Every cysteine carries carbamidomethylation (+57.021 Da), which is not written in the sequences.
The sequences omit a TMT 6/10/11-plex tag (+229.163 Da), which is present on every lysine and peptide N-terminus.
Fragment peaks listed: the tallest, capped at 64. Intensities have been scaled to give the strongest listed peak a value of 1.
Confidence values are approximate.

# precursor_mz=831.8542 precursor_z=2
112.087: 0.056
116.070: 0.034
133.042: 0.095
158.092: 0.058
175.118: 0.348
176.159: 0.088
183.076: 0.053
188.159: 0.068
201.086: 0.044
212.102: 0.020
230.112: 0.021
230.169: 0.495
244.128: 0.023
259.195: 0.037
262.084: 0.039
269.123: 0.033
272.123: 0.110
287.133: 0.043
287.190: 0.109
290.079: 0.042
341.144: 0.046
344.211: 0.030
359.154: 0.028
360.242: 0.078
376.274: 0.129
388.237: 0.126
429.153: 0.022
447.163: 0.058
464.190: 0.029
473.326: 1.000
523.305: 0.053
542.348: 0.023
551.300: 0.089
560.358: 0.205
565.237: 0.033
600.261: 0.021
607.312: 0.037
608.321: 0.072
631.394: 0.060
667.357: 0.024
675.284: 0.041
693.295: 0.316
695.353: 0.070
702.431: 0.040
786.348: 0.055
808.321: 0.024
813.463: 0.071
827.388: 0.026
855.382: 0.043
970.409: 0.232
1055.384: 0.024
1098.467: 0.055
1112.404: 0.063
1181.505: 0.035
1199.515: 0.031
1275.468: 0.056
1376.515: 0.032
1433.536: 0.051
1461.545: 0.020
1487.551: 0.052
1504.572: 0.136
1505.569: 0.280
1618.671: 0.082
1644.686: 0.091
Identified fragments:
mz,ion
112.087,immonium R-17
133.042,immonium C(cam)
158.092,y1-17
175.118,y1
230.169,tag ion
259.195,a1
287.133,y2-17
287.190,b1
360.242,a2
388.237,b2
447.163,y3-17
464.190,y3
523.305,a3
551.300,b3
565.237,y4
608.321,b4
667.357,a5
675.284,y5-18
693.295,y5
695.353,b5
808.321,y6
827.388,a6
855.382,b6
970.409,b7
1055.384,y8
1098.467,b8
1112.404,y9
1181.505,b9-18
1199.515,b9
1275.468,y10
1376.515,y11
Proposed peptide: GTYGSCDQTCER
How sure: 0.99
Modified residues: only the fixed ones; Mass error: -2.3 ppm; Bonds covered: 10 of 11; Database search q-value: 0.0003; Species: Nematostella vectensis; Precursor neutral mass: 1661.694 Da; Residues whose order the peaks leave open: C10-E11

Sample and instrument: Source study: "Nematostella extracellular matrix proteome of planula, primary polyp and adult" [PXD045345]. Sample species: Nematostella vectensis. The sample: material: decellularized mesoglea (extracellular matrix). The protein sample was treated with trypsin for digestion. Acquisition instrument: Q Exactive.